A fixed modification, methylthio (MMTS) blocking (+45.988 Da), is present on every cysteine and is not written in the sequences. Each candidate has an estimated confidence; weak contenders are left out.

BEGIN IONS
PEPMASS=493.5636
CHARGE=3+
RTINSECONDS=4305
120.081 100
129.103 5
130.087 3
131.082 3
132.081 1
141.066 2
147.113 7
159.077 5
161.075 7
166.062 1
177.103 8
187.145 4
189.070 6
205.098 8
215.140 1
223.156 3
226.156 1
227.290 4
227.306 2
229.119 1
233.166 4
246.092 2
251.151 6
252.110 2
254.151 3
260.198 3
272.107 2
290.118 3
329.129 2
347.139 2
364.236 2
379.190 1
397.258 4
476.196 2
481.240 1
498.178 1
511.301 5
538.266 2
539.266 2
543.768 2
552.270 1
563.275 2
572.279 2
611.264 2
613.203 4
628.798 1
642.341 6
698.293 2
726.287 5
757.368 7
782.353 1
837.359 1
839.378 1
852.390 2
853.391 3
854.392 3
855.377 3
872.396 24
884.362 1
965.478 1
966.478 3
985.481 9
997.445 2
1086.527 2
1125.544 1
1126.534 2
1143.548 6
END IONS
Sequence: FGMGTLDDMNHLK (confidence 99%)
Elemental formula: C63H99N17O20S2
Calculated monoisotopic mass: 1477.6694 Da
Intensity explained: 82%
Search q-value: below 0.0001
Stretches of unproven order: F1-G2
Matched peaks:
  147.113 y1
  260.198 y2
  397.258 y3
  511.301 y4
  642.341 y5
  757.368 y6
  379.190 y6^2
  872.396 y7
  985.481 y8
  1086.527 y9
  543.768 y9^2
  1143.548 y10
  572.279 y10^2
  205.098 b2
  129.103 y1-18
  130.087 y1-17
  854.392 y7-18
  855.377 y7-17
  1125.544 y10-18
  563.275 y10-18^2
  628.798 y11-18^2
  476.196 b5-18
  177.103 a2
  131.082 internal GT-28
  141.066 internal GT-18
  159.077 internal GT
  161.075 internal GM-28
  187.145 internal TL-28
  189.070 internal GM
  215.140 internal TL
  223.156 internal HL-28
  229.119 internal LD
  246.092 internal MN
  251.151 internal HL
  252.110 internal NH
  272.107 internal MGT-18
  290.118 internal MGT
  347.139 internal GMGT
  498.178 internal DMNH
  120.081 imm. F

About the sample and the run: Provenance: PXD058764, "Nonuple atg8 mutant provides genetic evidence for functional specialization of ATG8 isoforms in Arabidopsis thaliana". The sample originates from Arabidopsis thaliana. The peptides result from digestion with trypsin. For these measurements the instrument was Orbitrap Exploris 480 and fragmentation was done by HCD.